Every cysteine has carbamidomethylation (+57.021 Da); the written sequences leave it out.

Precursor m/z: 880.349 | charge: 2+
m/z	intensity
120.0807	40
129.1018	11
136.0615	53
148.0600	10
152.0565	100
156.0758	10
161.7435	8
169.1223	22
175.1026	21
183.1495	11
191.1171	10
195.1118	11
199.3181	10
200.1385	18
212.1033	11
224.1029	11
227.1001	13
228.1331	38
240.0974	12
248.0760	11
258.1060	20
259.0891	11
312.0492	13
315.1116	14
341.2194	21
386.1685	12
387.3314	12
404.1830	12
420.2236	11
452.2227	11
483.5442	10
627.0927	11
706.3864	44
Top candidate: NILVS[Phospho]DMEMNEQQE
Match confidence: 90%
Other candidates: -
Chemical formula: C67H111N18O31PS2
Monoisotopic mass: 1758.6842 Da
Bond coverage: 4 of 13
Source protein: C-type mannose receptor 2 (MRC2, Q9UBG0)
Organism: Homo sapiens
Observed mass: 1758.683 Da
Explained peaks:
y1: 148.0600
a2: 200.1385
b2: 228.1331
y2-18: 258.1060
y2-17: 259.0891
b3: 341.2194
y3-18: 386.1685
y3: 404.1830

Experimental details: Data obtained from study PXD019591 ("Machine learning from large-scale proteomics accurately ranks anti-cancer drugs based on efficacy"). Material from Homo sapiens was analysed. The sample: material: cancer cell line. Proteins were cut into peptides with trypsin. The mass spectrometer used for acquisition was Q Exactive Plus.